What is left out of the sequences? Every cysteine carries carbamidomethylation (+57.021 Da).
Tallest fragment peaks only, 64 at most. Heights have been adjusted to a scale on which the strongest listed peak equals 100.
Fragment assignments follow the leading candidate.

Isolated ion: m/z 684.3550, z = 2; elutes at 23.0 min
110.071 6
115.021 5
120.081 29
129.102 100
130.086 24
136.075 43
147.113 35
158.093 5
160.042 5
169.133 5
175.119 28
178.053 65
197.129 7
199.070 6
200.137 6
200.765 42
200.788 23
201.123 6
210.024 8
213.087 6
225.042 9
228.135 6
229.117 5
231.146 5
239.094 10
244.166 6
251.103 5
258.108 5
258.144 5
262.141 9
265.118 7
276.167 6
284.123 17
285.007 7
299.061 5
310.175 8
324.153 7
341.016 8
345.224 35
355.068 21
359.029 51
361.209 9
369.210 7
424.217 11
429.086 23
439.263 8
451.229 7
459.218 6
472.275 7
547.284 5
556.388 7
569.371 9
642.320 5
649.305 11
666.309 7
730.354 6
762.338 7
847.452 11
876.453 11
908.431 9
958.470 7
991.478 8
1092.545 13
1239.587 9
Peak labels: [(147.11, "y1"), (262.14, "y2"), (361.21, "y3"), (876.45, "y8"), (991.48, "y9"), (1092.55, "y10"), (1239.59, "y11"), (276.17, "b2"), (908.43, "b8"), (129.10, "y1-H2O"), (130.09, "y1-NH3"), (120.08, "imm. F")]
Candidates, best first:
#1 KFTDVSETVVDK 99%
Explained intensity: 29%
Cleavages seen: 8 of 11
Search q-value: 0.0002
Protein: Calcium-transporting ATPase (410371, A0A7M7ILF2)
Position in protein: 990-1001
Protein's organism: Apis mellifera
Residues the ladder does not order: V5-T8

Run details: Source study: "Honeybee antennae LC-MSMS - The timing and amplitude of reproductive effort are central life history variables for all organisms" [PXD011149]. This sample is of Apis mellifera origin. Proteolytic enzyme: trypsin. MS used: Q Exactive.